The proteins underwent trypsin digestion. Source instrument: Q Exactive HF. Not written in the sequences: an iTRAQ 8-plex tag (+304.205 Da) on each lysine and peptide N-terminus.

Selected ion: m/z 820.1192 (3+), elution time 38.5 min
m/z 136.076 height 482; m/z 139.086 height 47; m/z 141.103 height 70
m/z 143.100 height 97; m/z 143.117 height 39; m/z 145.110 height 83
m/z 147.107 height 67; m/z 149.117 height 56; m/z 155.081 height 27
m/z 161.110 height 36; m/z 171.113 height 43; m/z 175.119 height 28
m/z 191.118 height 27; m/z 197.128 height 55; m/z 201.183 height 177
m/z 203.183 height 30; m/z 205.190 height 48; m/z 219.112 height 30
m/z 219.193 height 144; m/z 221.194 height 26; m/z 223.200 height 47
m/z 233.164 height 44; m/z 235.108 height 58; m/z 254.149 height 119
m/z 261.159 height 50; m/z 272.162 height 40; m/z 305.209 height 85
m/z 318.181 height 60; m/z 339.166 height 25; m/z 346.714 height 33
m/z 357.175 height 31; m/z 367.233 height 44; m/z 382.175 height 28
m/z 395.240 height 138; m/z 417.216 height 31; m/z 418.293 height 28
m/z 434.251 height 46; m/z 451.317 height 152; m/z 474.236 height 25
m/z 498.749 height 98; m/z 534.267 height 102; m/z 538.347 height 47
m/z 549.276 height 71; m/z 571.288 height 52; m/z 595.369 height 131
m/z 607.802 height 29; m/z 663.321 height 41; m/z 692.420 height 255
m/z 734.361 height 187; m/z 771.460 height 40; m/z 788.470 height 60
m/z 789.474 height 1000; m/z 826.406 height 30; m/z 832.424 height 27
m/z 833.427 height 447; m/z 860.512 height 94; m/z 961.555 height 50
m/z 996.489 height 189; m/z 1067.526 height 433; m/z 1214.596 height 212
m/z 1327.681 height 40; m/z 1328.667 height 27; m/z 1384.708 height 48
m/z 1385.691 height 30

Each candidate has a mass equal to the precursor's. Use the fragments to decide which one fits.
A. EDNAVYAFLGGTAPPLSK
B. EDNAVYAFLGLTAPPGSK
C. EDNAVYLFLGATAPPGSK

Answer: B (EDNAVYAFLGLTAPPGSK). Tally of matched b and y ions: 12 for A, 19 for B and 15 for C.

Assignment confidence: secure
Fragment ions: 789.47 [y5]; 136.08 [Imm-Y]; 833.43 [b5]; 1067.53 [b7]; 692.42 [y4]; 1214.60 [b8]; 996.49 [b6]; 734.36 [b4]; 451.32 [y1]; 395.24 [y5++]; 595.37 [y3]; 860.51 [y6]; 305.21 [tag ion]; 549.28 [b2]; 318.18 [int FLG]; 235.11 [int YA]; 961.56 [y7]; 261.16 [int FL]; 1384.71 [b10]; 538.35 [y2]; 434.25 [b1]; 233.16 [int FL-CO]; 171.11 [int AV]; 663.32 [b3]; 1327.68 [b9]; 771.46 [y5-H2O]; 143.12 [int AV-CO]; 346.71 [y4++]; 219.11 [int AF]; 382.18 [int YAF]; 155.08 [int PG]; 191.12 [int AF-CO]; 339.17 [int PPGS]